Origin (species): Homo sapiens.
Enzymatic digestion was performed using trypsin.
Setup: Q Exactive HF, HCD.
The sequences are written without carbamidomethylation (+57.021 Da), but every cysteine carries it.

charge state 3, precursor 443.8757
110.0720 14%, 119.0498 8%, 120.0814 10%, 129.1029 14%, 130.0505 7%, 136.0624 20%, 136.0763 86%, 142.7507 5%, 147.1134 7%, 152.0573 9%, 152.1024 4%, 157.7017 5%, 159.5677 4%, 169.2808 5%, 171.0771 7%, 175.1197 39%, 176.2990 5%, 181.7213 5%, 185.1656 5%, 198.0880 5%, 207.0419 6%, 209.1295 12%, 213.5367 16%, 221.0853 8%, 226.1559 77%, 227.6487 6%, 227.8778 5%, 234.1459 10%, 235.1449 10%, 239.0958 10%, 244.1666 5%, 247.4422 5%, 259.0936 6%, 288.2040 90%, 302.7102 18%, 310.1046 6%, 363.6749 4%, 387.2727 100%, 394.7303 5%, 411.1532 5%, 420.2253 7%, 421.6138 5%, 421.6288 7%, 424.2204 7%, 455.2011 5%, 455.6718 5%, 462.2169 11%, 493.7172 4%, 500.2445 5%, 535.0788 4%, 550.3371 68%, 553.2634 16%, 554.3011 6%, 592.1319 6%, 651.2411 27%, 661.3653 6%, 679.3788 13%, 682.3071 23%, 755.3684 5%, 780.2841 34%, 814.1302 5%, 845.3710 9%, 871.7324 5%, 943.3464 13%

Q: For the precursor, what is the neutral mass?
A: 1328.605 Da, i.e. (m/z − 1.00728) × 3.

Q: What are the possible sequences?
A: KPS(ph)EEEYVIR (0.99)

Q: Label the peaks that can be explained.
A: immonium Y 136.0763; y1+ 175.1197; b2-NH3+ 209.1295; b2+ 226.1559; internal-EE 259.0936; y2+ 288.2040; y3+ 387.2727; b4-H3PO4+ 424.2204; y4+ 550.3371; b5-H3PO4+ 553.2634; b5+ 651.2411; y5-H2O+ 661.3653; y5+ 679.3788; b6-H3PO4+ 682.3071; b6+ 780.2841; b7-H3PO4+ 845.3710; b7+ 943.3464